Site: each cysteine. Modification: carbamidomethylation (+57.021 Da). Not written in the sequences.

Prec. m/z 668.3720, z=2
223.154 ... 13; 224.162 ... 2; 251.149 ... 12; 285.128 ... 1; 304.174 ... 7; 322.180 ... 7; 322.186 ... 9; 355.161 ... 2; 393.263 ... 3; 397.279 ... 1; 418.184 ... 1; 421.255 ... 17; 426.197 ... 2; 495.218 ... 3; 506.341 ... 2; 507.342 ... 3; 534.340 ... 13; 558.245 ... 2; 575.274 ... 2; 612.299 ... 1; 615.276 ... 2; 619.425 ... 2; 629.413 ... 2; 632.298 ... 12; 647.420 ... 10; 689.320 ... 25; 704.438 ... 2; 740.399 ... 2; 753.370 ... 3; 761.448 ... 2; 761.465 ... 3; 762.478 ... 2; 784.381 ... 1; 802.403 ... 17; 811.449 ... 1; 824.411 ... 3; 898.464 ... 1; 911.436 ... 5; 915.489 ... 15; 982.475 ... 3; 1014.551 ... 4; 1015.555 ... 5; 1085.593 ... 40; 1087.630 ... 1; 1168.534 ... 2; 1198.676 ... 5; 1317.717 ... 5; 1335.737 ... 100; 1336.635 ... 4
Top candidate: HIAVLLGGPSSER
Certainty: 0.99
Theoretical neutral mass: 1334.7306 Da
Intensity explained: 85%
Bond coverage: 8 of 12
Organism: Caulobacter vibrioides
Measured neutral mass: 1334.729 Da
Stretches of unproven order: P9-R13
Labelled peaks:
- 575.274: y5+
- 632.298: y6+ +G
- 689.320: y7+ +G
- 802.403: y8+ +L
- 915.489: y9+ +L
- 1014.551: y10+ +V
- 1085.593: y11+ +A
- 1198.676: y12+ +I
- 251.149: b2+ +HI
- 322.186: b3+ +A
- 421.255: b4+ +V
- 534.340: b5+ +L
- 647.420: b6+ +L
- 704.438: b7+ +G
- 761.465: b8+ +G
- 558.245: y5-NH3+
- 615.276: y6-NH3+
- 898.464: y9-NH3+
- 304.174: b3-H2O+
- 629.413: b6-H2O+
- 223.154: a2+
- 393.263: a4+
- 506.341: a5+
- 619.425: a6+
- 1335.737: parent+
- 397.279: IAVL internal
- 1015.555: y10+ isotope
Apparently also in the isolation window: APDAASAAAYAAMR (2+, m/z 668.82): b4+ 355.161, b5+ 426.197, y7+ 753.370, y8+ 824.411, y9+ 911.436, y10+ 982.475, y12+ 1168.534

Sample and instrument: Organism(s): Caulobacter vibrioides NA1000. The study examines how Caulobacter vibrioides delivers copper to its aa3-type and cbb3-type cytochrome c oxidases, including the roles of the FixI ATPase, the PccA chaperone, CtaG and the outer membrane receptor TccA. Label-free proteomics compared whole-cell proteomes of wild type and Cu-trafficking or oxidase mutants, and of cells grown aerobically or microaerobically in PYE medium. Sample conditions: strain: NA1000; material: whole cells. Digested with trypsin. Instrument of acquisition: timsTOF Pro.